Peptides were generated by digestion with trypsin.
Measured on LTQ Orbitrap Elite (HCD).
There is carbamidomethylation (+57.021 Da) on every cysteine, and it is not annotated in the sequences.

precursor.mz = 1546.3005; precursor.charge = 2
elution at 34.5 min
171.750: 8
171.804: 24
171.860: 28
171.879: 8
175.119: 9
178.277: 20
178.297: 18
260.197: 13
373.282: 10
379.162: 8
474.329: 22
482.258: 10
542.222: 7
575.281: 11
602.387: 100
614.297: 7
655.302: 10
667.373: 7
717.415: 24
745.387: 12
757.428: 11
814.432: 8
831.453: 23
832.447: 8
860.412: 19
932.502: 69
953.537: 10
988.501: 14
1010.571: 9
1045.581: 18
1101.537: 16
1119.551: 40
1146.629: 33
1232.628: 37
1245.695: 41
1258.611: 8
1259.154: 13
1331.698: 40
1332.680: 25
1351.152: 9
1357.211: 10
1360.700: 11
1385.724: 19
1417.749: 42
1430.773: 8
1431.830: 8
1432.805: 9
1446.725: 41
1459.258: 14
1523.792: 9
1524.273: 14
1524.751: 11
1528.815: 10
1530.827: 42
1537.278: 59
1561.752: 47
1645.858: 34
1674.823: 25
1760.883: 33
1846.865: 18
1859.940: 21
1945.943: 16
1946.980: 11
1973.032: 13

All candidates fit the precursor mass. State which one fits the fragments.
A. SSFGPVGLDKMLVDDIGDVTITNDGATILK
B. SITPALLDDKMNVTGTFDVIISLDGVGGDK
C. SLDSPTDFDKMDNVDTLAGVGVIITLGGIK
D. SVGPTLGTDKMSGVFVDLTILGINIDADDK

A
Totals of matched b and y ions: 33 for A, 0 for B, 1 for C and 0 for D.

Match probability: 0.99
Peaks accounted for: 602.387 = y6; 932.502 = y9; 1537.278 = precursor-18^2; 1561.752 = b15; 1417.749 = y14; 1530.827 = y15; 1446.725 = b14; 1245.695 = y12; 1119.551 = b11; 1331.698 = b13; 1232.628 = b12; 1645.858 = y16; 1146.629 = y11; 1760.883 = y17; 1674.823 = b16; 717.415 = y7; 831.453 = y8; 474.329 = y4; 1859.940 = y18; 860.412 = b9; 1385.724 = y27^2; 1846.865 = b18; 1045.581 = y10; 1101.537 = b11-18; 1945.943 = b19; 988.501 = b10; 1459.258 = y28^2; 260.197 = y2; 1973.032 = y19; 1259.154 = y24^2; 745.387 = b8; 575.281 = b6; 1357.211 = y26^2; 482.258 = int PVGLD; 373.282 = y3; 1351.152 = b27-18^2; 379.162 = b4; 814.432 = y8-17; 614.297 = b7-18